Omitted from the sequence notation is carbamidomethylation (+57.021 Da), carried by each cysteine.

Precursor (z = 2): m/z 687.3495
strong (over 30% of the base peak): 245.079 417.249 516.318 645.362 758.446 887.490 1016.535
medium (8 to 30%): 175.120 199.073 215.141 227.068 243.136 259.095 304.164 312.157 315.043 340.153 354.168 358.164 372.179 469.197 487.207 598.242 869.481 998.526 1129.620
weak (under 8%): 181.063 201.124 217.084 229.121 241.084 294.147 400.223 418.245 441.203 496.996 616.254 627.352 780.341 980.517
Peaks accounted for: 175.120 is y1, 304.164 is y2, 417.249 is y3, 516.318 is y4, 645.362 is y5, 758.446 is y6, 887.490 is y7, 1016.535 is y8, 1129.620 is y9, 245.079 is b2, 358.164 is b3, 487.207 is b4, 616.254 is b5, 400.223 is y3-17, 627.352 is y5-18, 869.481 is y7-18, 998.526 is y8-18, 227.068 is b2-18, 340.153 is b3-18, 469.197 is b4-18, 598.242 is b5-18, 217.084 is a2, 201.124 is internal-DL-28, 215.141 is internal-LE-28, 229.121 is internal-DL, 241.084 is internal-EE-18, 243.136 is internal-LE, 259.095 is internal-EE, 354.168 is internal-LEE-18, 372.179 is internal-LEE
Sequence: EDLEELEVLER
Estimated confidence: 99%
Calculated monoisotopic mass: 1372.6722 Da
Mass error: +8.9 ppm
Explained intensity: 92%
Protein match: Reticulon-4 (RTN4, Q9NQC3)
Residues: 47-57
Taxon: Homo sapiens
Observed mass: 1372.684 Da
Order taken from the database: E1-D2

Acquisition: organism=Homo sapiens. MS2 fragmentation method: HCD.